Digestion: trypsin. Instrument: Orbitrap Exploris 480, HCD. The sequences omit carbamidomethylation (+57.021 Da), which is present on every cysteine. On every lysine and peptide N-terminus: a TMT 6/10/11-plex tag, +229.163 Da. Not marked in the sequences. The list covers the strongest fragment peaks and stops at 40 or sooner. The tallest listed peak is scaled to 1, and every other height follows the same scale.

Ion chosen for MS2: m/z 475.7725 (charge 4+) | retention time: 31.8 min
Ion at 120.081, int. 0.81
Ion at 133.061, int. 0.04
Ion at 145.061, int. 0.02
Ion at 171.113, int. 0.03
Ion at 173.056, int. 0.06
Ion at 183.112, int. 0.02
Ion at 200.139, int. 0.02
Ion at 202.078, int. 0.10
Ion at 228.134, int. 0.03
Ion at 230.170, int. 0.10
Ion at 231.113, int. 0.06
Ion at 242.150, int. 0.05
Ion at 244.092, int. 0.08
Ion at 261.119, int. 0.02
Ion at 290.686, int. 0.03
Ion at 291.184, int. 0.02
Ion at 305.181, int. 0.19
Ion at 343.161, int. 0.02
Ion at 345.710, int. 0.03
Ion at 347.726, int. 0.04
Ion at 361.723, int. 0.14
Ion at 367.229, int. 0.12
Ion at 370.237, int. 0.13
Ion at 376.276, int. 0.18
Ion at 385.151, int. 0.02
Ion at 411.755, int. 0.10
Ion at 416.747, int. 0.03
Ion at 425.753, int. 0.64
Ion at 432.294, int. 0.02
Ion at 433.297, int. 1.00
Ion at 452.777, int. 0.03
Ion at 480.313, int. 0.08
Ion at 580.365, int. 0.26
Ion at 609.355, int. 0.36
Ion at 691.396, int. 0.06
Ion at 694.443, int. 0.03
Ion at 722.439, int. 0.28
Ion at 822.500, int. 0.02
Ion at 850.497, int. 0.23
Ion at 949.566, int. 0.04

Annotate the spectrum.
376.28: y1 +K, 433.30: y2 +G, 580.37: y3 +F, 290.69: y3(2+), 367.23: b1 +H, 480.31: b2 +I, 609.36: b3 +E, 305.18: b3(2+), 722.44: b4 +I, 361.72: b4(2+), 850.50: b5 +Q, 425.75: b5(2+), 949.57: b6 +V, 691.40: y4-NH3, 416.75: b5-H2O(2+), 694.44: a4, 822.50: a5, 145.06: int. GD-CO, 171.11: int. VA, 173.06: int. GD, 200.14: int. QV-CO, 228.13: int. QV, 242.15: int. IQ, 244.09: int. DQ, 343.16: int. VAGD, 120.08: F immonium, 230.17: whole tag

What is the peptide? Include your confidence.
HIEIQVAGDQFGK
Reliability: very strong, 99%
Other possibilities: none found

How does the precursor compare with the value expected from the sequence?
The m/z calculates to 475.7728, so the error is -0.6 ppm.